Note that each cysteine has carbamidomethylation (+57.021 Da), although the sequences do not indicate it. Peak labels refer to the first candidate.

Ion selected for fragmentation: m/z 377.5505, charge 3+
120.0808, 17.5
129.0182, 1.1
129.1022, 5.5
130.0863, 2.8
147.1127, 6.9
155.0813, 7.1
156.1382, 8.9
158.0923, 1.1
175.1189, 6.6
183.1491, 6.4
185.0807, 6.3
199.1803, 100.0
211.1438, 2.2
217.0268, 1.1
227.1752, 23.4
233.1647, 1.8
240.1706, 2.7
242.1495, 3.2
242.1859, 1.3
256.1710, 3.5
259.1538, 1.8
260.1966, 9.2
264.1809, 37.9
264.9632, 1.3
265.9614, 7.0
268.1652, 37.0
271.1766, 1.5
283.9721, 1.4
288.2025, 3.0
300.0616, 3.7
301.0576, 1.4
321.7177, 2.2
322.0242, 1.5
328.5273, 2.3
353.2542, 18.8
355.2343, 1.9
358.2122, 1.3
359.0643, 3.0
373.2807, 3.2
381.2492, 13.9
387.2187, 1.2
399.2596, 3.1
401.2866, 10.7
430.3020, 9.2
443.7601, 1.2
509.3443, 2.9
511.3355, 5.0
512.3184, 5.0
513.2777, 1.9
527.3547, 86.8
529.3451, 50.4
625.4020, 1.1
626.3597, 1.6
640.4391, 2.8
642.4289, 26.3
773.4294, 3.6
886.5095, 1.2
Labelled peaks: 147.1127 y1 +K, 513.2777 y4 +HTQ, 626.3597 y5 +I, 773.4294 y6 +F, 387.2187 y6(2+), 886.5095 y7 +I, 443.7601 y7(2+), 328.5273 y8(3+) +P, 358.2122 b3 +FPI, 129.1022 y1-H2O, 130.0863 y1-NH3, 120.0808 immonium F
Call: FPIFIHTQK (prob. 90%)
Modifications: none; Formula: C56H83N13O12; Monoisotopic mass: 1129.6284 Da; Precursor error: +1.1 ppm; Explained intensity: 8%; Bond coverage: 6 of 8; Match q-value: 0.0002; Organism: Phaffia rhodozyma; Neutral mass: 1129.630 Da; Order not fixed by the main ion series: H6-Q8

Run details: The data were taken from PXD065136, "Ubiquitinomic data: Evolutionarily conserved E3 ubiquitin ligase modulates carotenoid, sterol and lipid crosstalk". Species sampled: Phaffia rhodozyma. Conditions of this sample: strain: CBS 6938; genotype: wild type; material: cells; time: 12 h culture; extract: K-ε-GG ubiquitin remnant peptide enrichment. The enzyme used for digestion was trypsin. Which instrument and fragmentation? Q Exactive HF-X and HCD.